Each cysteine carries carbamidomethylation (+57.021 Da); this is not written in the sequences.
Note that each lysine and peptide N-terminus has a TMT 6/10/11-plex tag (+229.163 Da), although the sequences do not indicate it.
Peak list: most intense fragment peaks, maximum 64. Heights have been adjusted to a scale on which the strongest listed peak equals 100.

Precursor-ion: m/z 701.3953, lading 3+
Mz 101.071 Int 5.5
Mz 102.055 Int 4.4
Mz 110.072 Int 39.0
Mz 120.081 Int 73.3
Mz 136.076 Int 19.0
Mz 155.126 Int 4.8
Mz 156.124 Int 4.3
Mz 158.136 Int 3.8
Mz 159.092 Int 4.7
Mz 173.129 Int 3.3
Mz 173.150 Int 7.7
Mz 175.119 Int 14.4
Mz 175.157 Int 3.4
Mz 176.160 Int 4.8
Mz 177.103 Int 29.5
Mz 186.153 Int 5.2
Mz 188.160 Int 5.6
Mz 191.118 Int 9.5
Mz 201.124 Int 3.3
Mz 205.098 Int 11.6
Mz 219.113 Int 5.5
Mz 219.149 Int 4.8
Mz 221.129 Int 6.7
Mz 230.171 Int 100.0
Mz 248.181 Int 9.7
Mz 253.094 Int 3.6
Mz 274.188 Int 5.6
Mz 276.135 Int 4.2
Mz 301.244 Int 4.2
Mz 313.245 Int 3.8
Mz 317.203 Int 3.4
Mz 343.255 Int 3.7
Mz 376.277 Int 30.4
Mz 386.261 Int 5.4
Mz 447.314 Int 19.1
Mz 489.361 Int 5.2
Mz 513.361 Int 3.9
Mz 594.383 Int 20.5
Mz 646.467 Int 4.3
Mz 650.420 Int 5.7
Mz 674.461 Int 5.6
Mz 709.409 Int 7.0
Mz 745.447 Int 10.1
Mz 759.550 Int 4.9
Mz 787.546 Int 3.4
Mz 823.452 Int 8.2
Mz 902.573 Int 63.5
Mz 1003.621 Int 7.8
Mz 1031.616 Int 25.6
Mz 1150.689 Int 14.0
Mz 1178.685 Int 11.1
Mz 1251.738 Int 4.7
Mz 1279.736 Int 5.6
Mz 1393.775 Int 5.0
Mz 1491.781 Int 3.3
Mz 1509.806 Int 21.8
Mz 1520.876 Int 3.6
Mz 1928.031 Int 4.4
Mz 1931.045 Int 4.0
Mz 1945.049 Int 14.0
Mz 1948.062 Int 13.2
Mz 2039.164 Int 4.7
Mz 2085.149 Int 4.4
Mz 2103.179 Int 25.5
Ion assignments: 376.277 y1+ +K | 447.314 y2+ +A | 594.383 y3+ +F | 709.409 y4+ +D | 823.452 y5+ +N | 317.203 b1+ +S | 674.461 b2+ +K | 787.546 b3+ +L | 902.573 b4+ +D | 1031.616 b5+ +E | 1178.685 b6+ +F | 1279.736 b7+ +T | 1393.775 b8+ +N | 1491.781 b9-NH3+ | 646.467 a2+ | 759.550 a3+ | 1003.621 a5+ | 1150.689 a6+ | 1251.738 a7+ | 102.055 Imm-E | 120.081 Imm-F | 230.171 cleaved tag
Leading candidate: SKLDEFTNDFAK 99%
Modifications: only the fixed ones
Chemical formula: C87[13C]12H155N18[15N]3O28
Theoretical neutral mass: 2101.1664 Da
Explained intensity: 54%
Bond coverage: 11 of 11
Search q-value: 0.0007
Species: Homo sapiens
Observed mass: 2101.164 Da
Order not fixed by the main ion series: none

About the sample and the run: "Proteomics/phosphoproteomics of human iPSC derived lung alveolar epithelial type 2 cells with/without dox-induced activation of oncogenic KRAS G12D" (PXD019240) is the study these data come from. Organism: Homo sapiens. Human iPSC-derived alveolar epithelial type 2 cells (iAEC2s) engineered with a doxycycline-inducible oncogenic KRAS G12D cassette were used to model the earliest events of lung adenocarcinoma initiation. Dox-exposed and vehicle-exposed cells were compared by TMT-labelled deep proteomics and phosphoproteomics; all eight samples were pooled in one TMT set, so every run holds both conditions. Sample conditions: strain: iPSC line with NKX2-1 GFP and SFTPC tdTomato reporters; material: iPSC-derived alveolar epithelial type 2 cells; genotype: doxycycline-inducible KRAS G12D in AAVS1; extract: whole proteome; tmt mix: doxycycline vs vehicle. Enzymatic digestion was performed using trypsin. Note that the instrument was Q Exactive HF-X. Multiply charged fragments may be listed at their singly charged m/z, since the data were charge-deconvoluted.